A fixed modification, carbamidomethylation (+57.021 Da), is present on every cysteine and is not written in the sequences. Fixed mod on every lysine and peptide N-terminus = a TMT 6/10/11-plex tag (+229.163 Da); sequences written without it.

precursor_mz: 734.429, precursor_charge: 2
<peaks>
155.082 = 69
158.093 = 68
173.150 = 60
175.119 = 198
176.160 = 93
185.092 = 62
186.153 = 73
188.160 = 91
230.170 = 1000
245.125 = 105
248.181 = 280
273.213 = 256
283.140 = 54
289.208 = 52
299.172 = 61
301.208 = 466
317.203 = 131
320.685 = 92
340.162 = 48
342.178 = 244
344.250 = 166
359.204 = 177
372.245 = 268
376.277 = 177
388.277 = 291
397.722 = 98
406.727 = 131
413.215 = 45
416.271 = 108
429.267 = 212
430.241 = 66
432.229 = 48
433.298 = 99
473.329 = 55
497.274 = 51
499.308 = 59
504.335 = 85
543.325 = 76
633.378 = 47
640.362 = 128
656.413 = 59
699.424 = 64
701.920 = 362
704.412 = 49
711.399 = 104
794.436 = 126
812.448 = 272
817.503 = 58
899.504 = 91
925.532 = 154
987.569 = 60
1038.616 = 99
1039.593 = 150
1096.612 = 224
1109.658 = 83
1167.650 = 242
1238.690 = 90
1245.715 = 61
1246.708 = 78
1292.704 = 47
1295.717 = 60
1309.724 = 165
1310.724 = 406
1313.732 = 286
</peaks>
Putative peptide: AAGPGGATLLAPSR
Confidence in the match: confident
Chemical formula: C61[13C]4H111N18[15N]O19 | Calculated monoisotopic mass: 1466.8408 Da | Matched intensity: 56% | Backbone bonds with an ion: 10 of 13 | Organism: Mus musculus | Precursor neutral mass: 1466.843 Da
Explained peaks: 155.082 internal GP; 158.093 y1-NH3; 175.119 y1; 185.092 internal PS; 230.170 cleaved tag; 245.125 y2-NH3; 273.213 a1; 283.140 internal AGPG; 301.208 b1; 342.178 y3-NH3; 344.250 a2; 359.204 y3; 372.245 b2; 413.215 y4-NH3; 429.267 b3; 430.241 y4; 497.274 internal PGGATL; 543.325 y5; 640.362 b6; 656.413 y6; 711.399 b7; 794.436 b8-H2O; 812.448 b8; 925.532 b9; 1038.616 b10; 1039.593 y11; 1096.612 y12; 1109.658 b11; 1167.650 y13
Probably mixed in: SVM[Oxidation]SLAEAGK (2+), giving 376.277 y1; 416.271 b2; 433.298 y2; 504.335 y3; 633.378 y4; 704.412 y5; 817.503 y6

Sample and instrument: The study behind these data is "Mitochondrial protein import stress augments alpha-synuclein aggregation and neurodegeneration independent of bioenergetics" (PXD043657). The sample is from Mus musculus. Conditions of this sample: material: spinal cord, Triton X-100 insoluble fraction; extract: 0.5% Triton X-100 insoluble fraction. The digest was prepared with trypsin. The mass spectrometer used for acquisition was Orbitrap Fusion Lumos.